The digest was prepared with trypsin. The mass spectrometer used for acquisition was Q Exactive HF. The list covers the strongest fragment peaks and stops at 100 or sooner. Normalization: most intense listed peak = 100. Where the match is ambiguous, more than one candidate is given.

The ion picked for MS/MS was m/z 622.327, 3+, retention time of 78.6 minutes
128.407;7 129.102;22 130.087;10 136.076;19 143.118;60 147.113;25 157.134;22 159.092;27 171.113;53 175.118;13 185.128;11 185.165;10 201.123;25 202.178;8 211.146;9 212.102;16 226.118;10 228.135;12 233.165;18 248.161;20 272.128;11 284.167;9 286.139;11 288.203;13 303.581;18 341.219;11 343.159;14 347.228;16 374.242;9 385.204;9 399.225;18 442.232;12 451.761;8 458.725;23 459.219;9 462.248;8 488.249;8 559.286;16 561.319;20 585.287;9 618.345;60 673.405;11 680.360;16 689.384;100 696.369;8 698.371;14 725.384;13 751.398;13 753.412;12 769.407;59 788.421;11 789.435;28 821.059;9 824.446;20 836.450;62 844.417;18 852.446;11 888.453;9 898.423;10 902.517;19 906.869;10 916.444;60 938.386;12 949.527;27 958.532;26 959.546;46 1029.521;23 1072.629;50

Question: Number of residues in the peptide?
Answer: 18 amino acid residues.

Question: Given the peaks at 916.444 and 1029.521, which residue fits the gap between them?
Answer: Taking the difference yields 113.077, in agreement with leucine or isoleucine (L/I), residue mass 113.084.

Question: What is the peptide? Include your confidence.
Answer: LPGISETAM(ox)IFAGVDVTK
Probability: 98%

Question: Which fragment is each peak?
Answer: {"129.10": "y1-H2O", "130.09": "y1-NH3", "147.11": "y1", "211.15": "b2", "228.14": "internal AGV", "248.16": "y2", "343.16": "internal AGVD", "347.23": "y3", "462.25": "y4", "561.32": "y5", "585.29": "internal PGISET", "618.35": "y6", "680.36": "b7-H2O", "689.38": "y7", "698.37": "b7", "751.40": "b8-H2O", "769.41": "b8", "836.45": "y8", "852.45": "b9-CH4SO", "888.45": "a9", "898.42": "b9-H2O", "916.44": "b9", "949.53": "y9", "1029.52": "b10"}

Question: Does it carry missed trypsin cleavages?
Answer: It has none.